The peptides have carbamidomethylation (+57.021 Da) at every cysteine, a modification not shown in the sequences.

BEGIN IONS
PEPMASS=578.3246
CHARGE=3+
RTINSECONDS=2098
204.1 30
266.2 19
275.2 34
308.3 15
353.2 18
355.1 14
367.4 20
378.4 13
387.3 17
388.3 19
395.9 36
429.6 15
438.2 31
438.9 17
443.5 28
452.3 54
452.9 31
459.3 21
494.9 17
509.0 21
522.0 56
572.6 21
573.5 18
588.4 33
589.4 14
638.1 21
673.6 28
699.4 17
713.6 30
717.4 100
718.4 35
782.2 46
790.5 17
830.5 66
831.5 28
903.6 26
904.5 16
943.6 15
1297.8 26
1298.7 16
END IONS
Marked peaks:
| m/z | ion |
|---|---|
| 204.1 | y2 |
| 275.2 | y3 |
| 308.3 | b3 |
| 388.3 | y4 |
| 395.9 | b7++ |
| 443.5 | b8-H2O++ or b12-H2O+++ |
| 452.3 | b8++ |
| 459.3 | y5 |
| 509.0 | b9++ |
| 522.0 | y14+++ |
| 572.6 | parent-H2O+++ |
| 588.4 | y6 |
| 589.4 | y6 iso1 |
| 638.1 | b11++ |
| 673.6 | b12++ |
| 699.4 | y7-H2O |
| 713.6 | y13++ |
| 717.4 | y7 |
| 718.4 | y7 iso1 |
| 782.2 | y14++ |
| 790.5 | b7 |
| 830.5 | y8 |
| 831.5 | y8 iso1 |
| 903.6 | b8 |
| 904.5 | b8 iso1 |
| 943.6 | y9 |
| 1297.8 | y12 |
| 1298.7 | y12 iso1 |
Matches:
1) GIHKPQELIEEALAGK (99%)
Formula: C77H129N21O24; Calculated mass: 1731.9519 Da; Precursor error: +0.0 ppm; Bond coverage: 11 of 15; Precursor neutral mass: 1731.952 Da

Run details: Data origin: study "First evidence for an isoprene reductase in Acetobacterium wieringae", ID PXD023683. Sample details: organism: enrichment culture (Acetobacterium wieringae and Comamonas sp.); material: cells; medium: H2/bicarbonate minimal medium; treatment: isoprene; time: 10 days. Proteins were subjected to digestion with trypsin. Instrument: Orbitrap Fusion Lumos, HCD. The fragment scans are low resolution (about ±0.5 m/z).